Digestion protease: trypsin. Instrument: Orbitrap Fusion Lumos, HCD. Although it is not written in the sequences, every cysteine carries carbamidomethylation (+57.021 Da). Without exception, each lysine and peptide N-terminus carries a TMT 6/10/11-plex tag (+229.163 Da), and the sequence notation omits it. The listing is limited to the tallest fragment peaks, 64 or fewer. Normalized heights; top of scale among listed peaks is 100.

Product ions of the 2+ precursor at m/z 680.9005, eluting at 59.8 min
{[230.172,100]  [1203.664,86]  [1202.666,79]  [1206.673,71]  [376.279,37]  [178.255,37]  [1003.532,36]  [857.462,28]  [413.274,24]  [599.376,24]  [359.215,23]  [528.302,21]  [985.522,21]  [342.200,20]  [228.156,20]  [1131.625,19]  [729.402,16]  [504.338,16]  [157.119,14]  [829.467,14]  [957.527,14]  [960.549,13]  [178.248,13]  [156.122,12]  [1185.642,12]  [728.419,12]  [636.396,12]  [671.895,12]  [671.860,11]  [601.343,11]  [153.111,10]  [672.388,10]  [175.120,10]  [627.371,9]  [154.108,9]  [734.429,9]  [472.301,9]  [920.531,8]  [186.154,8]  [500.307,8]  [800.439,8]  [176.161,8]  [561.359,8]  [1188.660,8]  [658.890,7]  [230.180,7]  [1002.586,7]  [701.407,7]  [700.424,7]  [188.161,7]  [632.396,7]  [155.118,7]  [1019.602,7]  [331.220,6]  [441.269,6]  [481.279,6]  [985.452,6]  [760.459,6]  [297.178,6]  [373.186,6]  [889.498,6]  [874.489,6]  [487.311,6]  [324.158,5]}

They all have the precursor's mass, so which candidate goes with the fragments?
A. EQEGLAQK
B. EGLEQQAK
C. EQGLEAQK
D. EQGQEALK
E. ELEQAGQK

ELEQAGQK, choice E. Count the b and y ions that match: 6 for A, 4 for B, 6 for C, 4 for D and 14 for E.

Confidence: very high
Matched peaks: intact tag 230.172; a1 331.220; b1 359.215; y1 376.279; b2 472.301; y2-NH3 487.311; y2 504.338; y3 561.359; b3 601.343; y4 632.396; parent-H2O++ 671.895; parent-NH3++ 672.388; a4 701.407; b4 729.402; y5 760.459; b5 800.439; a6 829.467; b6 857.462; y6 889.498; a7 957.527; b7 985.522; y7 1002.586